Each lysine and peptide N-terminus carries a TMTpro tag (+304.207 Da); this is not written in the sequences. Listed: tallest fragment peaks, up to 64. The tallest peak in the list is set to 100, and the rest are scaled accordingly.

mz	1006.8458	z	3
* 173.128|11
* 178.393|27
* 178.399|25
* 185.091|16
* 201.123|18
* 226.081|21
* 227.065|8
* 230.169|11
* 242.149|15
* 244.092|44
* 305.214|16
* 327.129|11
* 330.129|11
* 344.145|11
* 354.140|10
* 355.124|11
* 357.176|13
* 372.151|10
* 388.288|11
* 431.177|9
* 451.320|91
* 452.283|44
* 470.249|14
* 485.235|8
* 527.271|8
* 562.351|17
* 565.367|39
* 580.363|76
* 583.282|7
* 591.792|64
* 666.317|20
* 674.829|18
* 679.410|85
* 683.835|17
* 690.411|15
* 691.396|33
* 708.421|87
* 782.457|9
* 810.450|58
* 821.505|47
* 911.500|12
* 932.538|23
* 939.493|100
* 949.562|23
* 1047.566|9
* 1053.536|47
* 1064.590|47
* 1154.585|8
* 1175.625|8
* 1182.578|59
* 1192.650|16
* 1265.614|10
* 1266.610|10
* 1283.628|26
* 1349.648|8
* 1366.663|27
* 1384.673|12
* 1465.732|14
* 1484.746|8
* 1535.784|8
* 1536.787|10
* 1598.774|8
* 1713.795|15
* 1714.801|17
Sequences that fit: {"FLNMENETTVDDLQDQLQEK": 0.99}
Formula: C117[13C]14H210N28[15N]4O46S
Mass error: +0.2 ppm
Share of listed intensity explained: 82%
Backbone bonds with an ion: 19 of 19
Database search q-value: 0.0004
Protein: Binder of USO1 and GRH1 protein 1 (BUG1, Q12191)
Residues: 219-238
Residues whose order the peaks leave open: none
Assignments:
* 173.128|11 <int(TV-CO)>
* 178.393|27 <unknown>
* 178.399|25 <unknown>
* 185.091|16 <unknown>
* 201.123|18 <int(TV)>
* 226.081|21 <int(EN-H2O)>
* 227.065|8 <unknown>
* 230.169|11 <unknown>
* 242.149|15 <int(LQ)>
* 244.092|44 <int(EN)>
* 305.214|16 <intact tag>
* 327.129|11 <unknown>
* 330.129|11 <int(VDD)>
* 344.145|11 <int(DDL)>
* 354.140|10 <unknown>
* 355.124|11 <unknown>
* 357.176|13 <int(DLQ)>
* 372.151|10 <int(QDQ)>
* 388.288|11 <unknown>
* 431.177|9 <int(TVDD)>
* 451.320|91 <y1>
* 452.283|44 <b1>
* 470.249|14 <unknown>
* 485.235|8 <int(LQDQ)>
* 527.271|8 <unknown>
* 562.351|17 <y2-H2O>
* 565.367|39 <b2>
* 580.363|76 <y2>
* 583.282|7 <unknown>
* 591.792|64 <unknown>
* 666.317|20 <unknown>
* 674.829|18 <unknown>
* 679.410|85 <b3>
* 683.835|17 <unknown>
* 690.411|15 <y3-H2O>
* 691.396|33 <y3-NH3>
* 708.421|87 <y3>
* 782.457|9 <a4>
* 810.450|58 <b4>
* 821.505|47 <y4>
* 911.500|12 <a5>
* 932.538|23 <y5-NH3>
* 939.493|100 <b5>
* 949.562|23 <y5>
* 1047.566|9 <y6-NH3>
* 1053.536|47 <b6>
* 1064.590|47 <y6>
* 1154.585|8 <a7>
* 1175.625|8 <y7-NH3>
* 1182.578|59 <b7>
* 1192.650|16 <y7>
* 1265.614|10 <b8-H2O>
* 1266.610|10 <b8-NH3>
* 1283.628|26 <b8>
* 1349.648|8 <unknown>
* 1366.663|27 <b9-H2O>
* 1384.673|12 <b9>
* 1465.732|14 <b10-H2O>
* 1484.746|8 <unknown>
* 1535.784|8 <y10>
* 1536.787|10 <y10 13C>
* 1598.774|8 <b11>
* 1713.795|15 <b12>
* 1714.801|17 <b12 13C>

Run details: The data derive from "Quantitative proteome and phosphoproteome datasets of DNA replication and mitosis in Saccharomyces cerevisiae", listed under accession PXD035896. Origin (species): Saccharomyces cerevisiae. The study profiles proteome and phosphoproteome changes during S-phase progression and mitotic arrest in budding yeast. Triplicate cultures were synchronized in G1 with alpha factor and released into fresh medium (harvested at 30 and 40 min, early and late S-phase) or into nocodazole (harvested at 90 min, mitotic arrest). Samples were multiplexed with TMT isobaric tags. Sample details: strain: W303; material: cells; genotype: wild type; medium: YEPD (yeast extract, peptone, glucose); method: TMT isobaric labelling. The protease here was trypsin. Tandem mass spectra were obtained by HCD.